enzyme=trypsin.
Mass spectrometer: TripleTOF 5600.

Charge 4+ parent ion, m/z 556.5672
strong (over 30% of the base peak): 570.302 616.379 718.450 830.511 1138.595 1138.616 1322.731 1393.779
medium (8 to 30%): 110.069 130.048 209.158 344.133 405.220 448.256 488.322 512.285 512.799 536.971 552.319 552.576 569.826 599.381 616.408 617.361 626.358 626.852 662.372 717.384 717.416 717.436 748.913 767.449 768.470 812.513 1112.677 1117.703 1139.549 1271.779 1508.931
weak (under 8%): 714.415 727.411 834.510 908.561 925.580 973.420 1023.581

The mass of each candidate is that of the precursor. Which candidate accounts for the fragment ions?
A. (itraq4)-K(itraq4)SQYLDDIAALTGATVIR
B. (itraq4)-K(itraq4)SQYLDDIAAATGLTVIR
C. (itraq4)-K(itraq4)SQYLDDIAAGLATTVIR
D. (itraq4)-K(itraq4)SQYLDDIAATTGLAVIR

A ((itraq4)-K(itraq4)SQYLDDIAALTGATVIR). b and y ions that find a matching peak: 11 for A, 9 for B, 9 for C and 8 for D.

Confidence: 0.99
Matched peaks: 209.158 is b1++, 488.322 is y4+, 512.285 is b6++, 552.319 is parent-NH3++++, 616.379 is y6+, 626.358 is b8++, 717.416 is y7+, 812.513 is y8-H2O+, 830.511 is y8+, 908.561 is b5+, 1023.581 is b6+, 1138.595 is b7+, 1322.731 is b9+, 1393.779 is b10+